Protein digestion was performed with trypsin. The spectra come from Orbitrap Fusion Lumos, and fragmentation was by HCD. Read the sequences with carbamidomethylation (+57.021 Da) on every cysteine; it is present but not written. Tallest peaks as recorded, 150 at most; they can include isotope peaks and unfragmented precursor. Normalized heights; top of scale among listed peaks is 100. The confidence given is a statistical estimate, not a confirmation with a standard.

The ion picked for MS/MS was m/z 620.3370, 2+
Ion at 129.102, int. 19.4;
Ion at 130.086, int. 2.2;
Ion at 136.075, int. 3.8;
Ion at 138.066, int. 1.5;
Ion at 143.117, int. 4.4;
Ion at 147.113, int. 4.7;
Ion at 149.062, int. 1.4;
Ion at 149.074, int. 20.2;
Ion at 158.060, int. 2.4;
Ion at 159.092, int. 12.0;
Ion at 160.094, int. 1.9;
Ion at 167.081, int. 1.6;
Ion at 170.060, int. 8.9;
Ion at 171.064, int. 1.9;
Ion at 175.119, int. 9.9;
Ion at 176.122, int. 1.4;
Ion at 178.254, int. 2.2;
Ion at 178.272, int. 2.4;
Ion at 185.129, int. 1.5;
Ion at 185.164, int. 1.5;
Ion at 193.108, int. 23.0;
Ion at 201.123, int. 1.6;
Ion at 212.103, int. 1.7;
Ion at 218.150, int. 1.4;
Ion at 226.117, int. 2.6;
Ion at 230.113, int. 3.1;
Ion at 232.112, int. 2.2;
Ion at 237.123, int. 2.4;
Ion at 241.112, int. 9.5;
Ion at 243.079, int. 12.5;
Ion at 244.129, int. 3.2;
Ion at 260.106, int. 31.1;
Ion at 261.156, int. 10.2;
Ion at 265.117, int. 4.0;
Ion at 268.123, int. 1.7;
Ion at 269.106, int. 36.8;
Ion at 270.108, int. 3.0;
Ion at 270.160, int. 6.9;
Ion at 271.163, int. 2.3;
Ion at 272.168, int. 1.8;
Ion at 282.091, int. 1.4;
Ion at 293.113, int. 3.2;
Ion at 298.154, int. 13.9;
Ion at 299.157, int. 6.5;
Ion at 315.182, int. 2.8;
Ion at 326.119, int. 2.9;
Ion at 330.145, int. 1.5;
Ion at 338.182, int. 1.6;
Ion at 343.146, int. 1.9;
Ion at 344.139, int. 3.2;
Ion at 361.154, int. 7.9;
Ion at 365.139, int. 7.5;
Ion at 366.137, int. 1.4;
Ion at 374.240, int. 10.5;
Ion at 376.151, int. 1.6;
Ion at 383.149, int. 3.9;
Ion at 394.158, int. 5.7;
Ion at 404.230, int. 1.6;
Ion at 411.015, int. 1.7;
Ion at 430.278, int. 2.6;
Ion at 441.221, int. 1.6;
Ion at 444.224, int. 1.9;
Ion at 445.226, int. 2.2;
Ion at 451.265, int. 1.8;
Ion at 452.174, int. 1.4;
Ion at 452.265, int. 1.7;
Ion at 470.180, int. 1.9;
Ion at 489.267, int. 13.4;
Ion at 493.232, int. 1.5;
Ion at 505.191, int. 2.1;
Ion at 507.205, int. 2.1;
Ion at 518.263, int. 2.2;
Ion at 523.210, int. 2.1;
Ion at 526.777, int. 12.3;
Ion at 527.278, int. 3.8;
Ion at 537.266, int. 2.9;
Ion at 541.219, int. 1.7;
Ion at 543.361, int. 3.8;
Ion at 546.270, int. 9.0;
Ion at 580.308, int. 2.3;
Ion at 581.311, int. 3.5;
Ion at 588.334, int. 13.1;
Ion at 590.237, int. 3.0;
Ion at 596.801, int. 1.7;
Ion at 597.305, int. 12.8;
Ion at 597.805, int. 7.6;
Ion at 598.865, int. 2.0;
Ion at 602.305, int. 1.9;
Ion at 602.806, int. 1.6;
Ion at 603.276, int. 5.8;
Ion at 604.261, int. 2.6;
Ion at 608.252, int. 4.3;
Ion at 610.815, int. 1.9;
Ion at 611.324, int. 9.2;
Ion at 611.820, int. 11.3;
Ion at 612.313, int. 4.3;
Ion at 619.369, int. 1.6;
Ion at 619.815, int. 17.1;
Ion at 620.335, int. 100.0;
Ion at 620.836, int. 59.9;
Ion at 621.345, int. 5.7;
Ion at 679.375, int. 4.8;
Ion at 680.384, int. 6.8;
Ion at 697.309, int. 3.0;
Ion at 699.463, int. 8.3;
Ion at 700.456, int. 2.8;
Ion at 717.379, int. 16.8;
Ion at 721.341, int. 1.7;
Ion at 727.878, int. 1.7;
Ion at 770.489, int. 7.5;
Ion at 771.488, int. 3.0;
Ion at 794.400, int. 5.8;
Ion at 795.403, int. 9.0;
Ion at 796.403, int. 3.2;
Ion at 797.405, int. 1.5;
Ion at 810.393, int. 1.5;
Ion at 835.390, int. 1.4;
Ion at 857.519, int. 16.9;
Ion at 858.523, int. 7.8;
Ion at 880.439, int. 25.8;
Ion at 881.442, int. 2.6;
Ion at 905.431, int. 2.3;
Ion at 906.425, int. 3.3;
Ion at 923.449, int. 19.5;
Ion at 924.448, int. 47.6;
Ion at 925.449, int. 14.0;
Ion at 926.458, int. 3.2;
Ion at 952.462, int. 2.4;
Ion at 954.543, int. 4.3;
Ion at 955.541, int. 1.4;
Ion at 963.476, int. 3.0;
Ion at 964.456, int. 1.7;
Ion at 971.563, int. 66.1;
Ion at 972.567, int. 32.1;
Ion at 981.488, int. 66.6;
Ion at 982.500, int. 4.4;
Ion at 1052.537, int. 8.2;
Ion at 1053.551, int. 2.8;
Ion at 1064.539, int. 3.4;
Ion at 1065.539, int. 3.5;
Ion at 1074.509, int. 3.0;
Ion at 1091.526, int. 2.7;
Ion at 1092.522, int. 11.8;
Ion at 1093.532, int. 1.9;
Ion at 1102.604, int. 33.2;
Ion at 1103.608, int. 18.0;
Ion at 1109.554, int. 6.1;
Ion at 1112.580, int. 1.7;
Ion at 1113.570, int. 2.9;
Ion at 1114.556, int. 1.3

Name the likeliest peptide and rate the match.
HMNSAGVLAALR (confidence 99%)

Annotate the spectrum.
175.119	y1
176.122	y1 iso1
241.112	a2
269.106	b2
270.108	b2 iso1
365.139	b3-H2O
383.149	b3
430.278	y4
441.221	b9(2+)
452.174	b4-H2O
470.180	b4
523.210	b5-H2O
541.219	b5
543.361	y5
611.324	p-H2O(2+)
611.820	p-NH3(2+)
620.335	p(2+)
620.836	p(2+) iso1
697.309	b7
770.489	y8
771.488	y8 iso1
810.393	b8
857.519	y9
858.523	y9 iso1
952.462	b10
954.543	y10-NH3
955.541	y10-NH3 iso1
971.563	y10
972.567	y10 iso1
1102.604	y11
1103.608	y11 iso1
Likely co-fragmented peptide: MQTYEVDLNK (2+, m/z 620.80): y1 147.113, b2 260.106, y2 261.156, b3 361.154, y3 374.240, y4 489.267, y5 588.334, y6 717.379, y7 880.439, y8 981.488, y9 1109.554